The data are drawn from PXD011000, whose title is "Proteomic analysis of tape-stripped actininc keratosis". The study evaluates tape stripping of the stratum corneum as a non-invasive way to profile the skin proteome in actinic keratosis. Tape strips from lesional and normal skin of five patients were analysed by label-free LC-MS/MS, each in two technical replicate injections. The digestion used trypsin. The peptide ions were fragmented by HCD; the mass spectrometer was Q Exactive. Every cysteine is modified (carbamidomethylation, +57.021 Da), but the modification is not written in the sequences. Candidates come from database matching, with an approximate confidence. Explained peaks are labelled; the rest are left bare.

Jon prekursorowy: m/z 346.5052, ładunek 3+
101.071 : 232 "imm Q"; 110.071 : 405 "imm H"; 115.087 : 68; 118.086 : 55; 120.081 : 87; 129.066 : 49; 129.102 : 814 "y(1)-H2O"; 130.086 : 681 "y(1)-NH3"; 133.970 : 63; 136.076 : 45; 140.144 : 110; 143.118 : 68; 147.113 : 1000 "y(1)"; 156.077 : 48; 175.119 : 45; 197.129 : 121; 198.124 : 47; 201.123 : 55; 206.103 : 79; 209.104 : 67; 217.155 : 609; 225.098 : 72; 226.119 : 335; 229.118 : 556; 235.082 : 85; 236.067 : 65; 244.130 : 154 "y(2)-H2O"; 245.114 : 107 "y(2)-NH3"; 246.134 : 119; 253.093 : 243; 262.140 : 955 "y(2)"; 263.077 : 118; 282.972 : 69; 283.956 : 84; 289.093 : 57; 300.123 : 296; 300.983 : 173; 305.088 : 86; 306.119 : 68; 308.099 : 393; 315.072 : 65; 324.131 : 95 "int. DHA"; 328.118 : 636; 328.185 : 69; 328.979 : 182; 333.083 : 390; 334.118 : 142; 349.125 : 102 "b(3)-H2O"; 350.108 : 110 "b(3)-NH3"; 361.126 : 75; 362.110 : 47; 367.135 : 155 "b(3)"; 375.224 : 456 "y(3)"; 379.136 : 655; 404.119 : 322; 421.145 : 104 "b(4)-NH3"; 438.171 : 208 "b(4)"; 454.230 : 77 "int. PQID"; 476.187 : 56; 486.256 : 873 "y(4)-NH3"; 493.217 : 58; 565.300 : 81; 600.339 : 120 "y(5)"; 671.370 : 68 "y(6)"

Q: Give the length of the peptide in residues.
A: Residues: 9.

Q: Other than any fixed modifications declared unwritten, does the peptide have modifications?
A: No, none to report.

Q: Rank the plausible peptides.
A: NDHAPQIDK, 0.99

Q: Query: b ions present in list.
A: b3 and b4.

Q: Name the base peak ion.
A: What appears at m/z 147.113 is y(1), namely the last residue (K), charge 1+.

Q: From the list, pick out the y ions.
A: y1, y2, y3, y5 and y6.

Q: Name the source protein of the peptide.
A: Desmocollin-1 (DSC1, Q08554), residues 571 to 579.